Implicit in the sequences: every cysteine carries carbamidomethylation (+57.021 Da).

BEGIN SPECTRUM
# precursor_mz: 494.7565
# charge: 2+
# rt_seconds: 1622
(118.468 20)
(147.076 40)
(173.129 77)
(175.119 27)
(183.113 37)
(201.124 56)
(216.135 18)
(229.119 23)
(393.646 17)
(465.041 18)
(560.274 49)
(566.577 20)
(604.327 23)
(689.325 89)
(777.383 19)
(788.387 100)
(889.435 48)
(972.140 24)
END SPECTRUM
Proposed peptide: VTVEEQAGR
How sure: 99%
Theoretical neutral mass: 987.4985 Da
Error: -0.1 ppm
Measured neutral mass: 987.498 Da
Order taken from the database: E5-G8
Assignments: y1 at 175.119 | y5 at 560.274 | y6 at 689.325 | y7 at 788.387 | y8 at 889.435 | b2 at 201.124 | b2-H2O at 183.113 | a2 at 173.129 | internal VE at 229.119

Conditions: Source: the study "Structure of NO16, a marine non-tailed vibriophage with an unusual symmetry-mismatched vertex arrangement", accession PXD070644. Organisms in this study: Vibrio anguillarum and Elsinorevirus NO16. The sample: strain: NO16; material: purified virions; extract: S-Trap trypsin digestion; genome: MH730557. The proteins had been digested by trypsin. The measurements used Orbitrap Exploris 240 as the mass spectrometer and HCD for fragmentation.